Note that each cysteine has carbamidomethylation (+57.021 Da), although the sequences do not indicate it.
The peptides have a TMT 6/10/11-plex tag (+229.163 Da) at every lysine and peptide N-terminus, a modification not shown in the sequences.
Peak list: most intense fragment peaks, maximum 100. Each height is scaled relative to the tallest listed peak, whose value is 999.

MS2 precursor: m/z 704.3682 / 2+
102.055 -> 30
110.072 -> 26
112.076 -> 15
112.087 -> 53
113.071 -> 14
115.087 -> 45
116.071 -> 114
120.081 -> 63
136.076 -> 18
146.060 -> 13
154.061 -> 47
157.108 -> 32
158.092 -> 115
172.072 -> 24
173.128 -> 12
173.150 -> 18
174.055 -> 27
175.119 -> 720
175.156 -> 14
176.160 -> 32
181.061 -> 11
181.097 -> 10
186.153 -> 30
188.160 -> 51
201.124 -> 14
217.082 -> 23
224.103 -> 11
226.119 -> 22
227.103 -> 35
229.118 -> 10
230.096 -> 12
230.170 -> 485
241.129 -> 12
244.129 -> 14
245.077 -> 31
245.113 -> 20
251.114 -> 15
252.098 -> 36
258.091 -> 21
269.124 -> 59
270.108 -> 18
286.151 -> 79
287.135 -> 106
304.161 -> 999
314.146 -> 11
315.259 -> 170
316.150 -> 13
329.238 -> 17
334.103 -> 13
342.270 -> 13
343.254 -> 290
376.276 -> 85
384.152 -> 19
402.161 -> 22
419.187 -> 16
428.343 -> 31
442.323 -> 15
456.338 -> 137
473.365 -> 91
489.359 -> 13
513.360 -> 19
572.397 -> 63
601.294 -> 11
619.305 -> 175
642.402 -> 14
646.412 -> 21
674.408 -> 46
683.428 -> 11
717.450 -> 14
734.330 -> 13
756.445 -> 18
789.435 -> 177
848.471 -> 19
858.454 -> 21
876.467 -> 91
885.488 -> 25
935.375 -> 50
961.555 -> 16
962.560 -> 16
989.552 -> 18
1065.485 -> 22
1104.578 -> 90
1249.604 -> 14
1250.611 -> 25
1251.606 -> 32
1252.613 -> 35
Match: LIW[Dioxidation]DSLDER, probability 0.90
Formula: C59[13C]4H99N14[15N]O21 | Calculated mass: 1406.7244 Da | Explained intensity: 75% | Cleavages seen: 8 of 8 | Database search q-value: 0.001 | Measured neutral mass: 1406.722 Da | Residues the ladder does not order: none
Explained peaks:
102.055,imm(E)
112.087,imm(R-NH3)
157.108,y(1)-H2O
158.092,y(1)-NH3
173.128,int(SL-CO)
175.119,y(1)
201.124,int(SL)
217.082,int(DE-CO)
229.118,int(LD)
230.170,whole tag
245.077,int(DE)
286.151,y(2)-H2O
287.135,y(2)-NH3
304.161,y(2)
315.259,a(1)
316.150,int(DSL)
334.103,int(W[Dioxidation]D)
343.254,b(1)
402.161,y(3)-NH3
419.187,y(3)
428.343,a(2)
456.338,b(2)
601.294,y(5)-H2O
619.305,y(5)
646.412,a(3)
674.408,b(3)
734.330,y(6)
789.435,b(4)
848.471,a(5)
858.454,b(5)-H2O
876.467,b(5)
935.375,y(7)-NH3
961.555,a(6)
962.560,a(6) M+1
989.552,b(6)
1065.485,y(8)
1104.578,b(7)

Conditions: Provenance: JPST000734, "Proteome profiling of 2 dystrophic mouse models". Sample organism: Mus musculus. Experimental condition: strain: C57BL/6 background; material: tibialis anterior muscle; health: mixed: healthy and Duchenne muscular dystrophy models; time: 80 weeks of age; multiplexed genotypes: wild type, mdx, mdx52 (3 mice each); fraction: IEF fraction 21. Proteins were proteolysed with trypsin. Instrument: Q Exactive; fragmentation: HCD.